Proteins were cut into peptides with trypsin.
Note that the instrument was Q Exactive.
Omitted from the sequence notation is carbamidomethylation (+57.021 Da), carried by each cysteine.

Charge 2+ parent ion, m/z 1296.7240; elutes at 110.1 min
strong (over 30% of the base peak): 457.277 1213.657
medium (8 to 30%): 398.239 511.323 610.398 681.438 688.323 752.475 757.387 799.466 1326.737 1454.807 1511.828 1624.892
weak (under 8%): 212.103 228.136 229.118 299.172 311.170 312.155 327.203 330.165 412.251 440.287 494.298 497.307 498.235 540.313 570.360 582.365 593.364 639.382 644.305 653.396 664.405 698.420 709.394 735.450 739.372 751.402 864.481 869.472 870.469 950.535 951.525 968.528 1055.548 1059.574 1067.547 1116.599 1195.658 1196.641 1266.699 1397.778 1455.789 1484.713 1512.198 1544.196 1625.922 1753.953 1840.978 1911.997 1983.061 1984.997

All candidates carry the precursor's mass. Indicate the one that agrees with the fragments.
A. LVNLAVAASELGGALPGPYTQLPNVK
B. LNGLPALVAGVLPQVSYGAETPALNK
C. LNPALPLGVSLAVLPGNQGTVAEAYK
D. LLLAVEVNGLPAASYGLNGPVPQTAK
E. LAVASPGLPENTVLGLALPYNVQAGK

Candidate A: LVNLAVAASELGGALPGPYTQLPNVK. Matches (b and y ions) = 25 for A, 2 for B, 1 for C, 1 for D and 0 for E.

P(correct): 99%
Interpreted peaks: 212.103 -> internal PN; 228.136 -> internal NL; 299.172 -> internal NLA; 311.170 -> internal PNV; 312.155 -> internal SEL-H2O; 327.203 -> b3; 330.165 -> internal SEL; 398.239 -> internal VNLA; 440.287 -> b4; 457.277 -> y4; 494.298 -> b5-NH3; 511.323 -> b5; 570.360 -> y5; 593.364 -> b6-NH3; 610.398 -> b6; 644.305 -> internal PGPYTQ; 664.405 -> b7-NH3; 681.438 -> b7; 698.420 -> y6; 735.450 -> b8-NH3; 752.475 -> b8; 799.466 -> y7; 950.535 -> b10-H2O; 951.525 -> b10-NH3; 968.528 -> b10; 1059.574 -> y9; 1116.599 -> y10; 1195.658 -> b13; 1196.641 -> y11-NH3; 1213.657 -> y11; 1266.699 -> b14; 1326.737 -> y12; 1397.778 -> y13; 1454.807 -> y14; 1511.828 -> y15; 1624.892 -> y16; 1753.953 -> y17; 1840.978 -> y18; 1911.997 -> y19; 1983.061 -> y20